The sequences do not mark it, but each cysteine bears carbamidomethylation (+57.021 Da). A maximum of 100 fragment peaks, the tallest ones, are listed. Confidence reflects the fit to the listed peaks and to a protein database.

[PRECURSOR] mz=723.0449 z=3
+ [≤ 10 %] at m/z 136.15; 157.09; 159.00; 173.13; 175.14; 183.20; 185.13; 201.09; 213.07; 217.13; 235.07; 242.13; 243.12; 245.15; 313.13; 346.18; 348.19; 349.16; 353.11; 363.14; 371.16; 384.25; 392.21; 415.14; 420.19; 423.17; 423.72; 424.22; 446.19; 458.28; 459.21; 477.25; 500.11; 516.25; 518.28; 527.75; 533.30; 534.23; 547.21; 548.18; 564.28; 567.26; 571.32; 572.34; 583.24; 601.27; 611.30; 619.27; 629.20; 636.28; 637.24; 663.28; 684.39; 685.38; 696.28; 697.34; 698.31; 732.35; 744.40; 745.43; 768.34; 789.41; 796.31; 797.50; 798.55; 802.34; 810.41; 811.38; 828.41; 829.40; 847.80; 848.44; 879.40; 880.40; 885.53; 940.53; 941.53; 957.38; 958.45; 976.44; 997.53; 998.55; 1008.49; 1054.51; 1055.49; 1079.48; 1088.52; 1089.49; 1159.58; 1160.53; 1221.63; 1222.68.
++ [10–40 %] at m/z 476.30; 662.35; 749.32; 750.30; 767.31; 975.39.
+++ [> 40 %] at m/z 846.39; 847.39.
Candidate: ISFGQYALQALEPSWITSR (99%)
Modified residues: none
Formula: C100H151N25O29
Calculated monoisotopic mass: 2166.1110 Da
Intensity explained: 54%
Bonds covered: 15 of 18
Taxon: Trichodesmium erythraeum
Neutral mass: 2166.113 Da
Residues whose order the peaks leave open: I1-S2, G4-Q5, T17-S18
Annotation: 157.09 = y1-H2O | 159.00 = imm(W) | 173.13 = a2 | 175.14 = y1 | 201.09 = b2 | 348.19 = b3 | 363.14 = y3 | 476.30 = y4 | 477.25 = y4 M+1 | 533.30 = b5 | 662.35 = y5 | 663.28 = y5 M+1 | 696.28 = b6 | 697.34 = b6 M+1 | 732.35 = y6-NH3 | 749.32 = y6 | 767.31 = b7 | 768.34 = b7 M+1 | 828.41 = y7-H2O | 846.39 = y7 | 847.39 = y7 M+1 | 880.40 = b8 | 957.38 = y8-H2O | 975.39 = y8 | 976.44 = y8 M+1 | 1008.49 = b9 | 1079.48 = b10 | 1088.52 = y9 | 1089.49 = y9 M+1 | 1159.58 = y10 | 1160.53 = y10 M+1

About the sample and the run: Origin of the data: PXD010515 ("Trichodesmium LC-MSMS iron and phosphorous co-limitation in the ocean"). Material from Trichodesmium erythraeum IMS101 was analysed. Protease for the digest: trypsin. Instrument = Orbitrap Fusion. MS2 resolution: low (0.5 m/z tolerance).